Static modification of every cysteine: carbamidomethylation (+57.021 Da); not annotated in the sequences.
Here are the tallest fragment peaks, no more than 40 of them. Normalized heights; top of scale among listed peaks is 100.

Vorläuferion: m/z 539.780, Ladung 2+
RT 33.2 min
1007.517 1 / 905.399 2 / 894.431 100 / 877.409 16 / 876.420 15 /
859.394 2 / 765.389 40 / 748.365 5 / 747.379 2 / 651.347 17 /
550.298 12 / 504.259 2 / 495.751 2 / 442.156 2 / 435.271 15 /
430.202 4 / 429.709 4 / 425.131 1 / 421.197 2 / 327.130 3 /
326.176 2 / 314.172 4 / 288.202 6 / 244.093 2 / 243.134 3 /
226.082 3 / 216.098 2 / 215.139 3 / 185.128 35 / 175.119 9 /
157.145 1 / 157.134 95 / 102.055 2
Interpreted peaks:
mz,ion
175.119,y1
288.202,y2
435.271,y3
550.298,y4
651.347,y5
326.176,y5(2+)
765.389,y6
894.431,y7
1007.517,y8
504.259,y8(2+)
185.128,b2
314.172,b3
747.379,y6-18
748.365,y6-17
876.420,y7-18
877.409,y7-17
495.751,y8-17(2+)
157.134,a2
215.139,int. IE-28
216.098,int. NT
226.082,int. EN-18
243.134,int. IE
244.093,int. EN
102.055,imm. E
Call: AIENTDFLR
Assignment confidence: 99%
PTMs: none
Monoisotopic mass: 1077.5455 Da
Bonds covered: 8 of 8
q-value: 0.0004
Observed mass: 1077.545 Da

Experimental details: Note that the data were acquired on Orbitrap Fusion ETD with HCD fragmentation. These are synthetic peptides, not a digest.